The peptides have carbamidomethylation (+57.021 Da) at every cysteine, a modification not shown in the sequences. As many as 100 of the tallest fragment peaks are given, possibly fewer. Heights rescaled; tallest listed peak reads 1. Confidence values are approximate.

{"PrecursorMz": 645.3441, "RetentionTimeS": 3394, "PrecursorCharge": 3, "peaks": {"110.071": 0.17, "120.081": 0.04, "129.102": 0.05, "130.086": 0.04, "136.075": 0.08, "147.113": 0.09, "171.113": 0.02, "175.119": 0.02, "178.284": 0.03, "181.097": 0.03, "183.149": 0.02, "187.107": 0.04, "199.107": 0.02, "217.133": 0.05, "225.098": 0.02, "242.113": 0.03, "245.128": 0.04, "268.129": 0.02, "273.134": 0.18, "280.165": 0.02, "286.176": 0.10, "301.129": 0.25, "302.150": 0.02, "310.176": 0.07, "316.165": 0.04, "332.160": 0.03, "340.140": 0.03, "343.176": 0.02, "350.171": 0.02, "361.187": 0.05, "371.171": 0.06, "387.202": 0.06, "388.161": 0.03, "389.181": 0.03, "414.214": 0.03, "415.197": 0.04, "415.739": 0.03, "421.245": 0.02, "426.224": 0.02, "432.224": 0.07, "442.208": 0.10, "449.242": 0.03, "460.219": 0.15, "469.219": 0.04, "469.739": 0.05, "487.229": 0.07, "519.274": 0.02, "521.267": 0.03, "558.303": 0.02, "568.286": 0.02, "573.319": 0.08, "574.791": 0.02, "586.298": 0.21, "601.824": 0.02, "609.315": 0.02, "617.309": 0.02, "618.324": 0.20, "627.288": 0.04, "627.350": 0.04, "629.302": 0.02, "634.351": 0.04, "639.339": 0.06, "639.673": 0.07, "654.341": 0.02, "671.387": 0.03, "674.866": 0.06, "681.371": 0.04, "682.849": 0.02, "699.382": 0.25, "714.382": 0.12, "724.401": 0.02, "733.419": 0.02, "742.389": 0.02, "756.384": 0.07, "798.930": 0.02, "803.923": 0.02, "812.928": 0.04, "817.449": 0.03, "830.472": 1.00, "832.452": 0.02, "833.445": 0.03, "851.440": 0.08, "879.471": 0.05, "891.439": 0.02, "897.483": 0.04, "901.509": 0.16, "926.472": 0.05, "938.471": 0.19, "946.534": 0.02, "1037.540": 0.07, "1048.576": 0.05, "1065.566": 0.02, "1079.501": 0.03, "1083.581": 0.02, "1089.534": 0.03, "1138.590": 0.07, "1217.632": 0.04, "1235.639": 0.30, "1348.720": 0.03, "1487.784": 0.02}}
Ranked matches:
1. HYSVVLPTVSHSGFLYK [99%]
Calculated mass: 1933.0098 Da | Precursor error: +0.4 ppm | Matched intensity: 58% | Bond coverage: 15 of 16 | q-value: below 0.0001 | Protein match: Arf-GAP with Rho-GAP domain, ANK repeat and PH domain-containing protein 1 (ARAP1, Q96P48) | Taxon: Homo sapiens | Observed mass: 1933.010 Da
Ion assignments: 1235.639 y11; 699.382 b6; 301.129 b2; 586.298 b5; 618.324 y11²⁺; 938.471 y8; 273.134 a2; 110.071 H immonium; 714.382 y6; 286.176 internal SVV; 147.113 y1; 851.440 y7; 136.075 Y immonium; 639.673 precursor-NH3³⁺; 1037.540 y9; 310.176 y2; 1138.590 y10; 756.384 b14²⁺; 487.229 b4; 674.866 y12²⁺; 639.339 precursor-H2O³⁺; 879.471 b8-H2O; 469.739 y8²⁺; 129.102 y1-H2O; 812.928 b15²⁺; 897.483 b8; 627.350 y5; 681.371 b6-H2O; 187.107 internal SV; 130.086 y1-NH3; 120.081 F immonium; 469.219 b4-H2O; 1217.632 y11-H2O; 449.242 b8²⁺; 1348.720 y12; 332.160 internal YSV-H2O; 817.449 y15²⁺; 671.387 a6; 388.161 b3; 181.097 internal PT-H2O; 519.274 y9²⁺; 1083.581 b10; 199.107 internal PT; 171.113 internal PT-CO; 558.303 a5; 225.098 internal SH; 426.224 y7²⁺; 682.849 b13²⁺; 609.315 y11-H2O²⁺; 568.286 b5-H2O; 1065.566 b10-H2O; 803.923 b15-H2O²⁺; 654.341 b12²⁺; 601.824 b11-H2O²⁺; 350.171 internal YSV; 724.401 y13²⁺

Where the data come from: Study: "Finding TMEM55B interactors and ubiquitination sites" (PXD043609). Organism of origin: Homo sapiens. The study asks how the lysosomal protein TMEM55B coordinates cellular responses to oxidative stress. GFP-tagged TMEM55B (wild type or the PPXY-motif mutant P66A) was immunoprecipitated from U2OS cells treated with or without sodium arsenite, and the interactors and ubiquitination sites of TMEM55B were identified by mass spectrometry. Experimental condition: strain: U2OS; material: cells; genotype: overexpression of TMEM55B-GFP; extract: GFP immunoprecipitation, gel bands. The digest was prepared with trypsin. Note that the data were acquired on Orbitrap Fusion Lumos with HCD fragmentation.